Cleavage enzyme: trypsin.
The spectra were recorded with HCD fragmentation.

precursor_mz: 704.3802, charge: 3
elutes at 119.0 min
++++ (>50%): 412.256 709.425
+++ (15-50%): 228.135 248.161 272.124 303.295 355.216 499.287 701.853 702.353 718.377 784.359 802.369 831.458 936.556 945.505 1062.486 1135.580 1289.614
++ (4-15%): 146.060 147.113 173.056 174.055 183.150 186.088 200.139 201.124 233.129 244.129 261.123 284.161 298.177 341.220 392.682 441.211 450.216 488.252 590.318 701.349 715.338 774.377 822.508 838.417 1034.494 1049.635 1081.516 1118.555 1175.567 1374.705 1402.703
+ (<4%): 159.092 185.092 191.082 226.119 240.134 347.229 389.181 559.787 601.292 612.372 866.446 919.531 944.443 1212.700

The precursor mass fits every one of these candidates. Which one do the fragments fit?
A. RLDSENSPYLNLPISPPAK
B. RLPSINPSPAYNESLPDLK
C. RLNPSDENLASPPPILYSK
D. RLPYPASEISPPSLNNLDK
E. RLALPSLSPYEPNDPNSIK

Option: A; peptide: RLDSENSPYLNLPISPPAK. How many b and y ions match? 19 for A, 1 for B, 1 for C, 1 for D and 2 for E.

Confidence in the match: fairly confident
Matched peaks:
| m/z | ion |
|---|---|
| 147.11 | y1+ |
| 412.26 | y4+ |
| 499.29 | y5+ |
| 612.37 | y6+ |
| 709.43 | y7+ |
| 355.22 | y7++ |
| 822.51 | y8+ |
| 936.56 | y9+ |
| 1049.64 | y10+ |
| 1212.70 | y11+ |
| 601.29 | b5+ |
| 715.34 | b6+ |
| 802.37 | b7+ |
| 450.22 | b8++ |
| 1062.49 | b9+ |
| 1175.57 | b10+ |
| 1289.61 | b11+ |
| 1402.70 | b12+ |
| 701.85 | b12++ |
| 200.14 | y2-H2O+ |
| 201.12 | y2-NH3+ |
| 298.18 | y3-NH3+ |
| 919.53 | y9-NH3+ |
| 784.36 | b7-H2O+ |
| 392.68 | b7-H2O++ |
| 441.21 | b8-H2O++ |
| 774.38 | a7+ |
| 1034.49 | a9+ |
| 1374.71 | a12+ |
| 185.09 | SP internal |
| 228.14 | LN internal |
| 233.13 | PY-CO internal |
| 261.12 | PY internal |
| 341.22 | LNL internal |
| 488.25 | PYLN internal |
| 702.35 | b12++ isotope |